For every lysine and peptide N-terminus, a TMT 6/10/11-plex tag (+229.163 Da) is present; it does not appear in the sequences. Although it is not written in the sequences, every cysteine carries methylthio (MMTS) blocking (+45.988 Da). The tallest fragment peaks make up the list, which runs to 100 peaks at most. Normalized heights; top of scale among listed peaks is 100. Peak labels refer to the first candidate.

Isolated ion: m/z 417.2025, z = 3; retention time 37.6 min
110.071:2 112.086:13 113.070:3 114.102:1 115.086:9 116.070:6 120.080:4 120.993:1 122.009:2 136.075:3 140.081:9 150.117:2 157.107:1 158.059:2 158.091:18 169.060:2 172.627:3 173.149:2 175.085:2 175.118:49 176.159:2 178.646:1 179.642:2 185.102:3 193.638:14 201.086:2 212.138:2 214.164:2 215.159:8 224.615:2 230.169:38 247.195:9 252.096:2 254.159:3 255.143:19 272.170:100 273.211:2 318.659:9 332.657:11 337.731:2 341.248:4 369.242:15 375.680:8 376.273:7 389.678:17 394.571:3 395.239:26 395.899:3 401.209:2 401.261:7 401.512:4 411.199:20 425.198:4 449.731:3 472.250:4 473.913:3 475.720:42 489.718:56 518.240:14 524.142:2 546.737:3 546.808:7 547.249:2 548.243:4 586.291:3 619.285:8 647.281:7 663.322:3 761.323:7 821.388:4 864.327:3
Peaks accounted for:
* 112.086 = imm R-NH3
* 157.107 = y1-H2O
* 158.091 = y1-NH3
* 175.118 = y1
* 193.638 = b1^2+
* 201.086 = internal AE
* 230.169 = intact tag
* 254.159 = y2-H2O
* 255.143 = y2-NH3
* 272.170 = y2
* 332.657 = b3^2+
* 389.678 = b4^2+
* 401.209 = y3
* 411.199 = parent-H2O^3+
* 425.198 = b5^2+
* 472.250 = y4
* 489.718 = b6^2+
* 518.240 = b2-NH3
* 586.291 = y5
* 647.281 = b3-NH3
* 761.323 = b4-NH3
* 864.327 = y7
Assignment: RCENAEPR, very strong
Chemical formula: C46[13C]4H85N16[15N]O16S2
Calculated mass: 1248.5906 Da
Precursor error: -4.0 ppm
Share of listed intensity explained: 61%
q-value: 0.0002
Residues the ladder does not order: C2-E3

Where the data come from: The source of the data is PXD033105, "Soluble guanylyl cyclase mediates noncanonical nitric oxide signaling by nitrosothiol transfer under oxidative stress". Organisms in this study: Mus musculus and Rattus norvegicus. Proteolysis was carried out with trypsin. MS used: Q Exactive HF.